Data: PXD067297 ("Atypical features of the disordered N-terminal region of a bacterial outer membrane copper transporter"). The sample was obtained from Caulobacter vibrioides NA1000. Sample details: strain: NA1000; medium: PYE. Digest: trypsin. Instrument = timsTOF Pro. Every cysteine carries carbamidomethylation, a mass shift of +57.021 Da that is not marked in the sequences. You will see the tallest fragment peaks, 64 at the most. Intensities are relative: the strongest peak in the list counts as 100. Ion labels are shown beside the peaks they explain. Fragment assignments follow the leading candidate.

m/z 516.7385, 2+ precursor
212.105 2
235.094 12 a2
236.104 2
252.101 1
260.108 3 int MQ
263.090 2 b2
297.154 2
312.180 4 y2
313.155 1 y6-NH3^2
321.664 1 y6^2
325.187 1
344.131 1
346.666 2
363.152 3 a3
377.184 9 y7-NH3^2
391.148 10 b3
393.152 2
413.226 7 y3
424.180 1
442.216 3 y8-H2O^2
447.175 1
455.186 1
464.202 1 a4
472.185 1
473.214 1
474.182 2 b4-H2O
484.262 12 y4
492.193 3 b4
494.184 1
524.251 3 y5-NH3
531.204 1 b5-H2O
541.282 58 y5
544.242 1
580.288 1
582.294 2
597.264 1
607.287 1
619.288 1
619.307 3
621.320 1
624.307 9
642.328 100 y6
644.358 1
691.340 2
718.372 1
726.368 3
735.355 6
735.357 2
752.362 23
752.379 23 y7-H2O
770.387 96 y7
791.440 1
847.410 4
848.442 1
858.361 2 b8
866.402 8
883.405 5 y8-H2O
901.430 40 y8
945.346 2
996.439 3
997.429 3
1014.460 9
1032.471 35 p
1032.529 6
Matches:
1) MMQTGATHR (prob. 0.99)
Molecular formula: C40H69N15O13S2
Theoretical neutral mass: 1031.4641 Da
Mass error: -1.6 ppm
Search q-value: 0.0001
Source protein: Elongation factor 4 (lepA, B8H2Z7)
Protein's organism: Caulobacter vibrioides
Observed mass: 1031.462 Da
Stretches of unproven order: none